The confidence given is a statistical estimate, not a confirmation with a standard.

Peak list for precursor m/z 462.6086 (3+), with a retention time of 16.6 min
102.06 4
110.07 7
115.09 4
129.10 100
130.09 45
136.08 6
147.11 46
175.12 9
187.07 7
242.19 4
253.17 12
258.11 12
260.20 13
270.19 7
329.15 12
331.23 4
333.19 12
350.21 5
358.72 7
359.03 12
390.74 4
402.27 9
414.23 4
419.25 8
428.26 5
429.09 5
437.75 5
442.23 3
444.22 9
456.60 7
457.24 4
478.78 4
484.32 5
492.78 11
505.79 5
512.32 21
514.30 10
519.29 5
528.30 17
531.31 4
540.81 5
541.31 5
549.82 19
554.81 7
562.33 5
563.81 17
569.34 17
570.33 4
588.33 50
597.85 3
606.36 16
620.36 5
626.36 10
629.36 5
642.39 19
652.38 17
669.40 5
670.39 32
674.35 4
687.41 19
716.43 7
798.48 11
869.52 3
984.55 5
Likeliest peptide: IRIEGTKGEAALK, probability 0.99
Modifications: none | Formula: C60H108N18O19 | Precursor error: +0.1 ppm | Explained intensity: 77% | Backbone bonds with an ion: 10 of 12 | Species: Homo sapiens
Identified fragments: 147.11 is y1; 260.20 is y2; 331.23 is y3; 402.27 is y4; 531.31 is y5; 588.33 is y6; 716.43 is y7; 358.72 is y7 2+; 437.75 is y9 2+; 270.19 is b2; 512.32 is b4; 569.34 is b5; 670.39 is b6; 798.48 is b7; 428.26 is b8 2+; 984.55 is b9; 492.78 is b9 2+; 528.30 is b10 2+; 563.81 is b11 2+; 620.36 is b12 2+; 129.10 is y1-H2O; 130.09 is y1-NH3; 242.19 is y2-H2O; 570.33 is y6-H2O; 350.21 is y7-NH3 2+; 549.82 is y11-H2O 2+; 253.17 is b2-NH3; 652.38 is b6-H2O; 390.74 is b7-H2O 2+; 419.25 is b8-H2O 2+; 519.29 is b10-H2O 2+; 554.81 is b11-H2O 2+; 484.32 is a4; 642.39 is a6; 456.60 is precursor-H2O 3+; 187.07 is internal-EG; 258.11 is internal-GEA; 329.15 is internal-GEAA; 102.06 is immonium E

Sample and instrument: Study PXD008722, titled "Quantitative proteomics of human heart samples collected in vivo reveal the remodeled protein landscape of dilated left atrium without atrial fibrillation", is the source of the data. The sample under study is from Homo sapiens. The sample: material: right atrium biopsy; clinical group: mitral valve regurgitation; fraction: 8. Enzyme: trypsin. The spectra come from Q Exactive, and fragmentation was by HCD.